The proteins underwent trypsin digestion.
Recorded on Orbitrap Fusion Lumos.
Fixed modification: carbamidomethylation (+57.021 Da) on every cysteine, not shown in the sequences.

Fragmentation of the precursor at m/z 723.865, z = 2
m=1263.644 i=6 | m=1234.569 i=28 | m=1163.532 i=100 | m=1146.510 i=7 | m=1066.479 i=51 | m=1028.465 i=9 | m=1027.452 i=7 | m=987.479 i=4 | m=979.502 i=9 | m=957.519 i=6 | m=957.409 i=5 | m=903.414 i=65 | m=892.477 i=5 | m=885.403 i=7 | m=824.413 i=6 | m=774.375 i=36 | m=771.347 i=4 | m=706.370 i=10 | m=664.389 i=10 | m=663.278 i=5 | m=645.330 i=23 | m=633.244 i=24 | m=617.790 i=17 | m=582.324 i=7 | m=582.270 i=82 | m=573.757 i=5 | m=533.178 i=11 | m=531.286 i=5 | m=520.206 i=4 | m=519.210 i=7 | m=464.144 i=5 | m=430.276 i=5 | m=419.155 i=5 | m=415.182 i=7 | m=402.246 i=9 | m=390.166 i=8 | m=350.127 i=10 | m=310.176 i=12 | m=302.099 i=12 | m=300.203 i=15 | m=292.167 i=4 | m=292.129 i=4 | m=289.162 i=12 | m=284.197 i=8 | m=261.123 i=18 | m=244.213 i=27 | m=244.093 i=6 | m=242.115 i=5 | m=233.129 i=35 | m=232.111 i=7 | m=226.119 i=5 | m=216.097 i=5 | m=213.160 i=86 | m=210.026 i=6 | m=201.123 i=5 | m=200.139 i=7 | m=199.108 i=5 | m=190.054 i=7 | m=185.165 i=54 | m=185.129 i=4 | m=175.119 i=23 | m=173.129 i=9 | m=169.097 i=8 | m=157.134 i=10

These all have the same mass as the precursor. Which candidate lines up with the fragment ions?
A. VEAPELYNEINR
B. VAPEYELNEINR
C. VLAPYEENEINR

C (VLAPYEENEINR). Count of matched b and y ions: 5 for A, 5 for B and 14 for C.

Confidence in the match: secure
What each peak is: 157.134 internal LA-CO, 169.097 internal AP, 175.119 y1, 185.129 internal LA, 185.165 a2, 213.160 b2, 216.097 internal EN-CO, 233.129 internal PY-CO, 244.093 internal EN, 261.123 internal PY, 284.197 b3, 289.162 y2, 390.166 internal PYE, 402.246 y3, 519.210 internal PYEE, 531.286 y4, 573.757 y9-NH3^2, 582.270 y9^2, 617.790 y10^2, 645.330 y5, 774.375 y6, 885.403 y7-H2O, 903.414 y7, 1028.465 b9-NH3, 1066.479 y8, 1146.510 y9-NH3, 1163.532 y9, 1234.569 y10